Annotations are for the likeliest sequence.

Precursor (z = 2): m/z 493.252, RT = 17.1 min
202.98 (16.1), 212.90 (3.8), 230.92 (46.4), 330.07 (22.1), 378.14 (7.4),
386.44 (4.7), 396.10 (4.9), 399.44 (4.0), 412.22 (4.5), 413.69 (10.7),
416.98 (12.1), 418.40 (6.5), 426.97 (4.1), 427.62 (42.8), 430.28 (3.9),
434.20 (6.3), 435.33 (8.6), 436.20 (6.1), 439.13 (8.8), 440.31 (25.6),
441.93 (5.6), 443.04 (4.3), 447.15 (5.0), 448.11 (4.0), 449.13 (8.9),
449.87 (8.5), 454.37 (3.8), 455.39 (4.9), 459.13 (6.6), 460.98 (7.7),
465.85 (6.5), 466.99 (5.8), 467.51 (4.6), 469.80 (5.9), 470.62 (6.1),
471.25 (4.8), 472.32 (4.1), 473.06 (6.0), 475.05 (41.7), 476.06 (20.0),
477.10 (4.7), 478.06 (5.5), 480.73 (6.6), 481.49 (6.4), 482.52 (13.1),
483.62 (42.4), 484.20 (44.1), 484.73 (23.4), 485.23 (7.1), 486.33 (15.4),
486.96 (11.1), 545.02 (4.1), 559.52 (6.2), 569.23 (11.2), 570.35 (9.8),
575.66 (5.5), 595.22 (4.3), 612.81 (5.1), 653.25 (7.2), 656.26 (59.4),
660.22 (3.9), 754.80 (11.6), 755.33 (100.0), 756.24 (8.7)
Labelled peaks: a2 = 202.98; b2 or y2 = 230.92; b3 = 330.07; b4 = 416.98; b8++ = 427.62; precursor-H2O++ = 484.20; y5 = 569.23; y6 = 656.26; y7 = 755.33; y7 isotope = 756.24
Rank 1: TEVSSNHVL
Posterior probability: 99%
Mods: none
Formula: C41H68N12O16
Theoretical neutral mass: 984.4876 Da
Share of listed intensity explained: 44%
Source protein: Alpha-2-macroglobulin (A2M, P01023)
Position in protein: 1408-1416
Taxon: Homo sapiens
Order not fixed by the main ion series: T1-E2, S5-V8

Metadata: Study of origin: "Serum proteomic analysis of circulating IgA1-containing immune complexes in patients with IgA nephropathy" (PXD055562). Sample from Homo sapiens. Recorded for this sample: material: blood serum; extract: monomeric IgA1 fraction. Protease used: trypsin. Source instrument: LTQ Orbitrap Velos. Fragment masses are of low resolution, good to about 0.5 m/z.